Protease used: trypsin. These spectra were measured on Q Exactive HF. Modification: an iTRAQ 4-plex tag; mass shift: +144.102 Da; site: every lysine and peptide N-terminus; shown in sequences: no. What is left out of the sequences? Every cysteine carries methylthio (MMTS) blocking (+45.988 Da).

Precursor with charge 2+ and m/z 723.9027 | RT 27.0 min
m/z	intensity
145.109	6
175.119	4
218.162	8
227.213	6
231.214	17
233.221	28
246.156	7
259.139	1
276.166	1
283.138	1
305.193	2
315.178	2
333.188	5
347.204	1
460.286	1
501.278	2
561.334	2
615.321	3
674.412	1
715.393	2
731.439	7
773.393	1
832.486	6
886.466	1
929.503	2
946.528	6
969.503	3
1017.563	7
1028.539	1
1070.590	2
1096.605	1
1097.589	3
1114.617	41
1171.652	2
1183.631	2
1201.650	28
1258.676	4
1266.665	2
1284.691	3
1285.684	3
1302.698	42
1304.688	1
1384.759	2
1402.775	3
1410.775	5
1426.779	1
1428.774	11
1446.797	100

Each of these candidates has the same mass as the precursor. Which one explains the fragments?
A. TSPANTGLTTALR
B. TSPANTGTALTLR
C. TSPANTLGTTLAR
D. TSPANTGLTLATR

(D)

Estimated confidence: very strong, 99%
Peaks accounted for: 1446.797 p | 1114.617 y11 | 1201.650 y12 | 218.162 a1 | 246.156 b1 | 731.439 y7 | 1017.563 y10 | 946.528 y9 | 832.486 y8 | 145.109 whole tag | 333.188 b2 | 175.119 y1 | 969.503 b9-H2O | 615.321 b5 | 1097.589 y11-NH3 | 1183.631 y12-H2O | 561.334 y5 | 929.503 y9-NH3 | 305.193 a2 | 715.393 p-NH3 2+ | 315.178 b2-H2O | 501.278 b4 | 674.412 y6 | 347.204 y3 | 1096.605 y11-H2O | 773.393 b7 | 886.466 b8 | 460.286 y4 | 259.139 y2-NH3 | 283.138 internal-PAN | 276.166 y2